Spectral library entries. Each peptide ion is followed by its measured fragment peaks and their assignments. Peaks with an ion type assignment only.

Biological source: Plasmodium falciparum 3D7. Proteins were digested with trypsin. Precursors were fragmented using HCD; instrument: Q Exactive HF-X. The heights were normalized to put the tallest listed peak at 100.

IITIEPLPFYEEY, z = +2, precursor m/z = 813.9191
120.0810 <10> Imm-F, 136.0758 <98> Imm-Y, 182.0814 <73> y1, 187.1443 <20> internal IT-CO, 199.1807 <41> a2,
215.1392 <27> internal IT, 217.1337 <24> internal PF-CO, 227.1755 <32> b2, 245.1286 <42> internal PF, 293.1132 <100> y2-H2O,
310.2126 <35> b3-H2O, 311.1233 <9> y2, 328.2230 <31> b3, 340.1876 <9> internal IEP, 344.1819 <20> internal TIE,
408.1920 <28> internal PFY, 422.1564 <21> y3-H2O, 423.2960 <17> b4-H2O, 455.2663 <10> internal PLPF, 457.2664 <22> internal ITIE,
537.2341 <41> internal PFYE, 552.3386 <9> b5-H2O, 570.3499 <14> b5, 618.3304 <6> internal PLPFY, 649.3981 <6> b6-H2O,
666.2769 <29> internal PFYEE, 667.4033 <13> b6, 747.3695 <11> internal PLPFYE, 762.4785 <6> b7-H2O, 780.4911 <14> b7,
847.3495 <25> y6, 1024.6127 <8> b9
Chance of being right: 99%

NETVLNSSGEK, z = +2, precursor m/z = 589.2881
84.0451 <12> Imm-E-H2O, 84.0814 <31> Imm-K-NH3, 86.0972 <37> Imm-L/I, 87.0565 <18> a1, 129.1026 <100> y1-H2O,
147.1131 <38> y1, 216.0990 <54> a2, 226.0833 <16> b2-H2O, 244.0937 <36> b2, 327.1293 <20> b3-H2O,
621.2853 <22> y6, 734.3749 <48> y7, 833.4403 <19> y8, 902.4232 <31> b9, 934.4872 <47> y9
Chance of being right: 99%

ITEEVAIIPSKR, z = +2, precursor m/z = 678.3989
175.1199 <20> y1, 187.1447 <35> a2, 197.1293 <26> b2-H2O, 215.1396 <26> b2, 231.0980 <18> internal TE,
259.0933 <17> internal EE, 326.1717 <21> b3-H2O, 344.1832 <10> b3, 360.1404 <23> internal TEE, 459.2101 <15> internal TEEV,
470.2737 <9> y4-NH3, 473.2254 <26> b4, 487.2998 <60> y4, 571.3320 <7> y10²⁺, 572.2941 <7> b5,
600.3852 <51> y5, 643.3315 <15> b6, 713.4716 <45> y6, 784.5054 <100> y7, 883.5754 <40> y8,
1012.6241 <20> y9, 1141.6565 <23> y10
Chance of being right: 99%

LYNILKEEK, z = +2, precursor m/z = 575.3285
84.0816 <38> Imm-K-NH3, 86.0972 <100> Imm-L/I, 129.1026 <82> y1-H2O, 136.0760 <95> Imm-Y, 249.1602 <96> a2,
391.1985 <30> b3, 518.7896 <16> y8²⁺, 533.2952 <20> y4, 646.3774 <30> y5, 759.4622 <16> y6,
873.5043 <48> y7, 1036.5648 <11> y8
Chance of being right: 99%